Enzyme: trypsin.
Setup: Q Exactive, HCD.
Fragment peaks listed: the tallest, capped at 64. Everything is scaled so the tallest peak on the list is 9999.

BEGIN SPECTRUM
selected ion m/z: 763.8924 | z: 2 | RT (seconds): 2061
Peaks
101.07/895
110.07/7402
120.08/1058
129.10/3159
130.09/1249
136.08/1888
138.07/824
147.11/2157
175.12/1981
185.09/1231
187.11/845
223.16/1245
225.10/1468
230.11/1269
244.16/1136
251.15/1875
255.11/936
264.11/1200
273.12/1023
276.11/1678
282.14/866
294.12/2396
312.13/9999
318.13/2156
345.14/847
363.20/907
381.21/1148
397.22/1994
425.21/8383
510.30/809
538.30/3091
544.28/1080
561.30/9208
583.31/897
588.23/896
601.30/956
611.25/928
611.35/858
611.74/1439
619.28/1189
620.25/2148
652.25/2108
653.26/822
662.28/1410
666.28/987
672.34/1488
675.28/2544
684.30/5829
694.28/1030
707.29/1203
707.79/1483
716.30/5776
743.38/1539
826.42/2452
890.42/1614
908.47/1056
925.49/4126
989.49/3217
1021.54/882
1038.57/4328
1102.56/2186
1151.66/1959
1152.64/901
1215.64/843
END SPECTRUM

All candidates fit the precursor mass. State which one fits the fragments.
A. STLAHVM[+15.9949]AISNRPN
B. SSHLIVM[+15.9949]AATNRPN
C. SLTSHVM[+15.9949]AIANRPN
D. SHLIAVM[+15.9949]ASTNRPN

Pick B, SSHLIVM[+15.9949]AATNRPN. Matched b and y ions per candidate: 1 for A, 11 for B, 1 for C and 3 for D.

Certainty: firm
Marked peaks:
230.11 y2
601.30 y5
672.34 y6
743.38 y7
890.42 y8
989.49 y9
1102.56 y10
1215.64 y11
312.13 b3
425.21 b4
538.30 b5
826.42 y8-64
925.49 y9-64
1038.57 y10-64
294.12 b3-18
908.47 b9-18
397.22 a4
510.30 a5
110.07 immonium H